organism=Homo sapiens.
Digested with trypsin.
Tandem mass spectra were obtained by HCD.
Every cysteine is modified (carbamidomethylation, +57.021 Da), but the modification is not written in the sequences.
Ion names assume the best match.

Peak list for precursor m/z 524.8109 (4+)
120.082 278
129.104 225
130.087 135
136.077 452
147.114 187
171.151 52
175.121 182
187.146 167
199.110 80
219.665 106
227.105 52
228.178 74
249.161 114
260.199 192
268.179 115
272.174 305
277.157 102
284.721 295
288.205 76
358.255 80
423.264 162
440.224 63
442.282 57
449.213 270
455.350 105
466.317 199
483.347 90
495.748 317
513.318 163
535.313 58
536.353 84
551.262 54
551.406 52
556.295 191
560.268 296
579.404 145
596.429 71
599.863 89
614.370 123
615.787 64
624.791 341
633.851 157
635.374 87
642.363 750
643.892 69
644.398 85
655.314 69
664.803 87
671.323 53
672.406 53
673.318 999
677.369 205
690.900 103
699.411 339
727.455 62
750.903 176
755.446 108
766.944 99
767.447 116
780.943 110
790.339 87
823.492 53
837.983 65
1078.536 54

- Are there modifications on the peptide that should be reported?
  No.

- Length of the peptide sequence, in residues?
  It has 17 residues.

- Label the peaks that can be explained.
  120.082 is immonium F | 129.104 is y1-H2O | 130.087 is y1-NH3 | 136.077 is immonium Y | 147.114 is y1 | 260.199 is y2 | 268.179 is b2-NH3 | 423.264 is y3 | 440.224 is internal-YLY | 455.350 is a4 | 466.317 is b4-NH3 | 483.347 is b4 | 536.353 is y4 | 579.404 is b5-NH3 | 596.429 is b5 | 599.863 is b10 2+ | 633.851 is y10 2+ | 677.369 is y11 2+ | 690.900 is b12-NH3 2+ | 699.411 is y5 | 750.903 is y12 2+ | 780.943 is b13 2+

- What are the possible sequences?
  KRVVLFSPRDAQYLYLK
Certainty: 0.99

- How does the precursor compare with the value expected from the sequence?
  The error is +9.7 ppm, given a calculated m/z of 524.8058.

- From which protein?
  tRNA wybutosine-synthesizing protein 5 (TYW5, A2RUC4), residues 175 to 191.

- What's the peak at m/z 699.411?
  The ion observed at m/z 699.411 is y5. It represents the last 5 residues (YLYLK), charge 1+.

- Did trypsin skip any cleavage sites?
  The sequence shows 3: after K1, R2 and R9.